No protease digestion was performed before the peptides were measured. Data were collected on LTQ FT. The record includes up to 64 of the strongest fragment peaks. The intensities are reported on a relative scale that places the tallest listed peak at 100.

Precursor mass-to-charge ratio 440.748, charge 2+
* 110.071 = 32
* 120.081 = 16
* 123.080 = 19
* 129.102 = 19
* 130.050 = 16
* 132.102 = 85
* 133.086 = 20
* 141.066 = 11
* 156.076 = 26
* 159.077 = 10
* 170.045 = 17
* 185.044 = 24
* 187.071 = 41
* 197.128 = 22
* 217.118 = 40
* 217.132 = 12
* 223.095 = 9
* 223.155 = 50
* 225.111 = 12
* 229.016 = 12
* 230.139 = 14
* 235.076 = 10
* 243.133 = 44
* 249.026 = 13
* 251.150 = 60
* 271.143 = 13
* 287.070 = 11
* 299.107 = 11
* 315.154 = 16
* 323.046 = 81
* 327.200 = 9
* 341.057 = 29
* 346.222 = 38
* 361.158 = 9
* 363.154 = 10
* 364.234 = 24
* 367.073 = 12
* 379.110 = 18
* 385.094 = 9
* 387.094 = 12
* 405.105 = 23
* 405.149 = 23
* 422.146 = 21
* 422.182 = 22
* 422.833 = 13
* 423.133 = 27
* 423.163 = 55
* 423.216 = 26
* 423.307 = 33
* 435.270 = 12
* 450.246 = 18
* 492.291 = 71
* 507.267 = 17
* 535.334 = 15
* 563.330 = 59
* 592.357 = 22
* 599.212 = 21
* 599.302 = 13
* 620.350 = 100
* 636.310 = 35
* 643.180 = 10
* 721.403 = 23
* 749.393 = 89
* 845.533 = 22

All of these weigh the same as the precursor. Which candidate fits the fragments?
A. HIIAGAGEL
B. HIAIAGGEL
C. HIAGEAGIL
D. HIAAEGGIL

Choice A (HIIAGAGEL).

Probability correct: 99%
Interpreted peaks: 110.071: imm(H), 132.102: y1, 223.155: a2, 243.133: y2-H2O, 251.150: b2, 346.222: b3-H2O, 364.234: b3, 435.270: b4, 492.291: b5, 535.334: a6, 563.330: b6, 592.357: a7, 620.350: b7, 749.393: b8